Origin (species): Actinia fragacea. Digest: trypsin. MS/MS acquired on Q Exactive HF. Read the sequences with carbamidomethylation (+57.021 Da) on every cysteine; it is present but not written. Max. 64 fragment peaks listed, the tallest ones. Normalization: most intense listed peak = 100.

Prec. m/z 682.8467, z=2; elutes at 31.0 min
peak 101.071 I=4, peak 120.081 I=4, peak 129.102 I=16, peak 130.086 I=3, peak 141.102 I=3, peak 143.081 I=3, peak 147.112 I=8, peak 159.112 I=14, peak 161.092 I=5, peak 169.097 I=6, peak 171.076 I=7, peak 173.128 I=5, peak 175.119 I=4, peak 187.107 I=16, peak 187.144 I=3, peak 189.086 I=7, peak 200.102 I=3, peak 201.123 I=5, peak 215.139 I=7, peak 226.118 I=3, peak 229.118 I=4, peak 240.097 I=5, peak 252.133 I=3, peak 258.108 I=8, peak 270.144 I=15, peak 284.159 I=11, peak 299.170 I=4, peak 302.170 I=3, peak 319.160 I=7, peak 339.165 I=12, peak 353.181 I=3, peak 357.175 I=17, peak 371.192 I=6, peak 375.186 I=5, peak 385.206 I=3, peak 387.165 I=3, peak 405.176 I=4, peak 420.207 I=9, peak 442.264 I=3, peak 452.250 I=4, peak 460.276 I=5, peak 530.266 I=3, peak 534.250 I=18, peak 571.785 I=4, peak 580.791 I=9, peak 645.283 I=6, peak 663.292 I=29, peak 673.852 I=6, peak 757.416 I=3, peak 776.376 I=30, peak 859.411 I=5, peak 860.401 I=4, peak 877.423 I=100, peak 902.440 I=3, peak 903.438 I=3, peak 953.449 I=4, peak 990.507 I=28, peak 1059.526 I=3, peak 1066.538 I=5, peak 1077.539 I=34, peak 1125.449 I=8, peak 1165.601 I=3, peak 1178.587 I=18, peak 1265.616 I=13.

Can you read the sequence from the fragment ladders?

Precursor m/z = 682.8467, charge = 2+, neutral mass = 1363.679 Da.

y series, read from the C-terminus, beginning at water plus a proton (19.018):
y1 147.112: +128.094 = K
y3 319.160: +172.048 = tentatively D + G, order unknown
y4 420.207: +101.047 = T
y5 534.250: +114.043 = N
y6 663.292: +129.042 = E
y7 776.376: +113.084 = L/I
y8 877.423: +101.047 = T
y9 990.507: +113.084 = L/I
y10 1077.539: +87.032 = S
y11 1178.587: +101.048 = T
y12 1265.616: +87.029 = S
Interval from the last y ion to the full peptide (MH+): 99.07 = V

The b series goes from the N-terminus, and its starting value is a proton (1.007):
b2 187.107: +186.100 = tentatively S + V, order unknown
b4 375.186: +188.079 = tentatively G + M, or S + T, order unknown

Sequence with mass gaps: VSTSLTLENT{172.048}K. L stands for leucine or isoleucine, which have the same mass.

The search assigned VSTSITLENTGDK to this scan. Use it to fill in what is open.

172.048: GD, 172.048 by calculation
The peptide's calculated mass is 1363.683 Da.

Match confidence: 0.99
Peak identities:
ion	m/z
y1	147.11
y3	319.16
y4	420.21
y5	534.25
y6	663.29
y7	776.38
y8	877.42
y9	990.51
y10	1077.54
y11	1178.59
y12	1265.62
b2	187.11
b4	375.19
y1-H2O	129.10
y1-NH3	130.09
y6-H2O	645.28
y8-H2O	859.41
y8-NH3	860.40
y10-H2O	1059.53
y10-H2O^2	530.27
y11-H2O^2	580.79
b2-H2O	169.10
b3-H2O	270.14
b4-H2O	357.18
a2	159.11
internal ST-CO	161.09
internal ST-H2O	171.08
internal SI-CO	173.13
internal IT-CO	187.14
internal ST	189.09
internal SI	201.12
internal IT	215.14
internal TSI-H2O	284.16
internal TSI	302.17